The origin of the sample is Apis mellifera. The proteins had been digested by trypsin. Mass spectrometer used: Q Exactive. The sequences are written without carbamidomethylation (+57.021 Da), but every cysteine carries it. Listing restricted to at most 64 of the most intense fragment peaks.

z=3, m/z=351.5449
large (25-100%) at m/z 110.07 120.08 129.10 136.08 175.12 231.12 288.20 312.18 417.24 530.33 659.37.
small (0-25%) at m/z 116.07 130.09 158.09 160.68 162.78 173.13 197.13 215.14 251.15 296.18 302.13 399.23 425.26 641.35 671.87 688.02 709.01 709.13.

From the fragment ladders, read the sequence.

Precursor m/z 351.5449 at 3+ works out to 1051.613 Da neutral mass.

y series from the C-terminal end, starting value H2O + H+ (19.018):
y1 175.12: +156.10 = R
y2 288.20: +113.08 = L/I
y3 417.24: +129.04 = E
y4 530.33: +113.09 = L/I
y5 659.37: +129.04 = E
Remaining mass between the last y ion and MH+: 393.25 = a gap of unknown composition

That gives [393.25]ELELR; these steps do not settle the rest. L stands for leucine or isoleucine, which have the same mass.

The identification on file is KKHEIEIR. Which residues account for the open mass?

393.25: KKH, 393.249 by calculation
Calculated mass 1051.614 Da; observed 1051.613 Da.

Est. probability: 99%
Fragment matches: 175.12 y1 | 288.20 y2 | 417.24 y3 | 530.33 y4 | 659.37 y5 | 129.10 b2^2 | 158.09 y1-17 | 110.07 Imm-H